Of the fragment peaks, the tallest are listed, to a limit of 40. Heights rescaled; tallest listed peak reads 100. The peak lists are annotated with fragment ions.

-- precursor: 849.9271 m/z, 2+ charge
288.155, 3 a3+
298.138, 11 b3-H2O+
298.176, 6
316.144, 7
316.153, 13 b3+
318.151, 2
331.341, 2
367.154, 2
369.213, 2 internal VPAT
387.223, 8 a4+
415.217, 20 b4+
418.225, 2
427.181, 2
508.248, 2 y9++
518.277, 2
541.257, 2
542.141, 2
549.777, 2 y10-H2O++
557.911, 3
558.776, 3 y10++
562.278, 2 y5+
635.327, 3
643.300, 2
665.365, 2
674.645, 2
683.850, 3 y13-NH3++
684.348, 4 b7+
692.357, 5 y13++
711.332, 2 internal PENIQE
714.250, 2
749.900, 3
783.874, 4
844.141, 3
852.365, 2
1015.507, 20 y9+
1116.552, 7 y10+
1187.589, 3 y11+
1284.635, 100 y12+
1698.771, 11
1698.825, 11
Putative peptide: DSLVPATPENIQEASK
Confidence in the match: 0.90
Modifications: none
Theoretical neutral mass: 1697.8472 Da
Explained intensity: 73%
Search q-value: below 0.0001
From protein: Inter-alpha-trypsin inhibitor heavy chain H3 (ITIH3, P56652)
Organism: Bos taurus
Order taken from the database: D1-L3, P8-I11, Q12-K16

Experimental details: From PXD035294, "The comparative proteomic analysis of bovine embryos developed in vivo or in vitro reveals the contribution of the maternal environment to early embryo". Taxon: Bos taurus. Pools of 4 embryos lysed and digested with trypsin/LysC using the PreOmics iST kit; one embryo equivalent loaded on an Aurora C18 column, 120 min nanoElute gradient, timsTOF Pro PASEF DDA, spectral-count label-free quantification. Recorded for this sample: material: pool of 4 embryos; time: 8-12 cell stage. Proteins were proteolysed with trypsin. Spectra were acquired on timsTOF.